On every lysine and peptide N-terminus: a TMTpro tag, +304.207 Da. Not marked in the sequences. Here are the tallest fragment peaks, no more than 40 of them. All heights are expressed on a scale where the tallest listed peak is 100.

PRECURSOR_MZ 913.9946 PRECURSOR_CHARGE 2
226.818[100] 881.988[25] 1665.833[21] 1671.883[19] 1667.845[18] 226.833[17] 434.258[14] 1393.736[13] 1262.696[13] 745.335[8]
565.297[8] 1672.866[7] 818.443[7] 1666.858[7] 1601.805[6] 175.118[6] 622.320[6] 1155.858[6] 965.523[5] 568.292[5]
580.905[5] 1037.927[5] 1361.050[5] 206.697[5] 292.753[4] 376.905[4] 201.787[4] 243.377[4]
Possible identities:
  EMGPVFTSLMLAAR	90%
Chemical formula: C75[13C]7H136N18[15N]2O22S2
Theoretical neutral mass: 1825.9755 Da
Precursor error: -0.5 ppm
Source protein: ABC transporter, permease protein (Bd3411, Q6MHX3)
Position in protein: 97-110
Taxon: Bdellovibrio bacteriovorus
Explained peaks:
175.118	y1
434.258	b1
565.297	b2
622.320	b3
818.443	b5
1262.696	y12
1393.736	y13

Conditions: This one is from Bdellovibrio bacteriovorus HD100. Sample conditions: strain: HD100 and K-12 MG1655; material: cell pellet; genotype: wild type; medium: Ca/HEPES buffer. Peptides were produced with trypsin as the protease. Instrument | Orbitrap Fusion Lumos.